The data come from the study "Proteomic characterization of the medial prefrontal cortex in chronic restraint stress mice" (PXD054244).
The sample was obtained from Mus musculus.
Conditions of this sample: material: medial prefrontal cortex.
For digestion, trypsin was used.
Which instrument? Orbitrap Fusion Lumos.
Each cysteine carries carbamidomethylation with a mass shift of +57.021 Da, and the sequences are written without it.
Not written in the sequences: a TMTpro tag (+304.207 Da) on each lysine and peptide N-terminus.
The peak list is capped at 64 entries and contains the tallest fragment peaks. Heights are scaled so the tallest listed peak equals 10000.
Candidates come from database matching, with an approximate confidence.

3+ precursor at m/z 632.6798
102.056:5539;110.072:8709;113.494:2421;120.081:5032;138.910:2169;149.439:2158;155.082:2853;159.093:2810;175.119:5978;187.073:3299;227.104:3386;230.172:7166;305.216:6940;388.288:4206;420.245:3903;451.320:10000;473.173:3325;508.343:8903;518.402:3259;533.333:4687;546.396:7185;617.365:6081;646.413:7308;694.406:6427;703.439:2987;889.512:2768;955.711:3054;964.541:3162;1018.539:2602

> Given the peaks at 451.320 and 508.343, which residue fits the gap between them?
Taking the difference yields 57.023, in agreement with glycine (G), residue mass 57.021.

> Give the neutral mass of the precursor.
1895.018 Da, calculated as (m/z − 1.00728) × 3.

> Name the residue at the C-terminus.
Lysine [K].

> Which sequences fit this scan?
DLLGGEESPGEGK (99%)

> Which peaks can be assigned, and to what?
mz,ion
102.056,imm. E
305.216,tag ion
420.245,b1
451.320,y1
508.343,y2
533.333,b2
646.413,b3
694.406,y4
703.439,b4
889.512,b6
1018.539,b7

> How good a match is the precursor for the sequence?
Calculated m/z 632.6784 implies an error of +2.2 ppm.

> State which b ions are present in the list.
b1, b2, b3, b4, b6 and b7.

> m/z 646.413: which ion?
m/z 646.413 is assigned as b3, that is, the first 3 residues (DLL), charge 1+.

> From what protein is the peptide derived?
Cerebellar degeneration-related protein 2-like (Cdr2l, A2A6T1), residues 400 to 412.